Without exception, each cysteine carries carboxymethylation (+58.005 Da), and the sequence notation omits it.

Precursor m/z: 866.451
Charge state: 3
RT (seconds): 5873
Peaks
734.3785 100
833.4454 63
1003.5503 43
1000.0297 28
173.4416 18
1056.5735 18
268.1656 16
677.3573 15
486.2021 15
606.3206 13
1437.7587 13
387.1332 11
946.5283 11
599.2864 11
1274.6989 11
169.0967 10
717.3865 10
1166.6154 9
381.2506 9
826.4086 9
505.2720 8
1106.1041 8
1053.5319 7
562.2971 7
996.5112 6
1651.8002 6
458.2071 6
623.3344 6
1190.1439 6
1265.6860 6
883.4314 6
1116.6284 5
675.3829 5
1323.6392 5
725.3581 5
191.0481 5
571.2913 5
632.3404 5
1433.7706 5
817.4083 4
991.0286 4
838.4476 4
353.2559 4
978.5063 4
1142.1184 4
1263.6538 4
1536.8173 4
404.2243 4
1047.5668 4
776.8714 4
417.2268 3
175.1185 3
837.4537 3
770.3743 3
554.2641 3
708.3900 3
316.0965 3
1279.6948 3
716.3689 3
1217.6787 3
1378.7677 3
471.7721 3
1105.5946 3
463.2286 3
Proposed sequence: GCPAVLPIDHVYGTLGIVGATTTQR - very strong
Modifications: only the fixed ones
Monoisotopic mass: 2596.3319 Da
Intensity explained: 81%
Bond coverage: 20 of 24
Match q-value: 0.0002
Protein's organism: Homo sapiens
Neutral mass: 2596.331 Da
Matched peaks: 175.1185 (y_1); 404.2243 (y_3); 505.2720 (y_4); 606.3206 (y_5); 677.3573 (y_6); 734.3785 (y_7); 833.4454 (y_8); 417.2268 (y_8 2+); 946.5283 (y_9); 1003.5503 (y_10); 1116.6284 (y_11); 1217.6787 (y_12); 1274.6989 (y_13); 1437.7587 (y_14); 1536.8173 (y_15); 837.4537 (y_16 2+); 1000.0297 (y_19 2+); 1056.5735 (y_20 2+); 1106.1041 (y_21 2+); 1190.1439 (y_23 2+); 316.0965 (b_3); 387.1332 (b_4); 486.2021 (b_5); 599.2864 (b_6); 1323.6392 (b_12); 1651.8002 (b_16); 826.4086 (b_16 2+); 996.5112 (b_20 2+); 716.3689 (y_7-H2O); 991.0286 (y_19-H2O 2+); 1047.5668 (y_20-H2O 2+); 817.4083 (b_16-H2O 2+); 191.0481 (a_2); 458.2071 (a_5); 571.2913 (a_6); 169.0967 (int(PA)); 268.1656 (int(PAV)); 381.2506 (int(PAVL)); 463.2286 (int(PIDH)); 562.2971 (int(PIDHV)); 725.3581 (int(PIDHVY))

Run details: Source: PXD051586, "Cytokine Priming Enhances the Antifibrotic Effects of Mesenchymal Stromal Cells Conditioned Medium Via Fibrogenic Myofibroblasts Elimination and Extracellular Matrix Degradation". Organism: Homo sapiens. Sample conditions: strain: adipose-derived mesenchymal stromal cells; material: conditioned medium; treatment: none (resting); extract: proteins retained on 3 kDa filter. Proteins were cut into peptides with trypsin. Instrument = Orbitrap Fusion.